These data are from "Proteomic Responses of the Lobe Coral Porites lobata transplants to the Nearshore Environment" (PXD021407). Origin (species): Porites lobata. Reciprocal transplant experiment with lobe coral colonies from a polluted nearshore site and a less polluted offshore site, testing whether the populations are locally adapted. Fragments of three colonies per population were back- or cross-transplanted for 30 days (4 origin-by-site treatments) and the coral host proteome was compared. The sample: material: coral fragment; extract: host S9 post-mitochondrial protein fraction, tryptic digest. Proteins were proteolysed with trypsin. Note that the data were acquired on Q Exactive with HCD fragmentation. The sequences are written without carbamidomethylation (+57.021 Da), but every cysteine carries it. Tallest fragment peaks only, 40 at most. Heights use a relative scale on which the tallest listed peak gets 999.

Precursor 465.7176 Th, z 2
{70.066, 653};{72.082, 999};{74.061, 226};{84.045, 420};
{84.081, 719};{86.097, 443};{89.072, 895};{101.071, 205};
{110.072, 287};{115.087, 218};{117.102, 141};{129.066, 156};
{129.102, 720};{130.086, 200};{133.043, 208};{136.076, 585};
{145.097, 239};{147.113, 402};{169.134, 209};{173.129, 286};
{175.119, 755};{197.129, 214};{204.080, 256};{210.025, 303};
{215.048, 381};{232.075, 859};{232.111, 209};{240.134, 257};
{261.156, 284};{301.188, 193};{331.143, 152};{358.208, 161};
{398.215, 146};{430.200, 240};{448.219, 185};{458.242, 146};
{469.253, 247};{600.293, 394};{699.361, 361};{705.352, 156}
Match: ACVMAHNK (confident, 99%)
Monoisotopic mass: 929.4211 Da
Share of listed intensity explained: 46%
Measured neutral mass: 929.421 Da
Order not fixed by the main ion series: none
Peak annotations:
{70.066, 653} ?;{72.082, 999} imm V;{74.061, 226} ?;{84.045, 420} ?;
{84.081, 719} imm K-NH3;{86.097, 443} ?;{89.072, 895} ?;{101.071, 205} ?;
{110.072, 287} imm H;{115.087, 218} ?;{117.102, 141} ?;{129.066, 156} ?;
{129.102, 720} y1-H2O;{130.086, 200} y1-NH3;{133.043, 208} imm C(cam);{136.076, 585} ?;
{145.097, 239} ?;{147.113, 402} y1;{169.134, 209} ?;{173.129, 286} ?;
{175.119, 755} ?;{197.129, 214} ?;{204.080, 256} a2;{210.025, 303} ?;
{215.048, 381} ?;{232.075, 859} b2;{232.111, 209} ?;{240.134, 257} ?;
{261.156, 284} y2;{301.188, 193} ?;{331.143, 152} b3;{358.208, 161} ?;
{398.215, 146} y3;{430.200, 240} y7^2;{448.219, 185} ?;{458.242, 146} ?;
{469.253, 247} y4;{600.293, 394} y5;{699.361, 361} y6;{705.352, 156} ?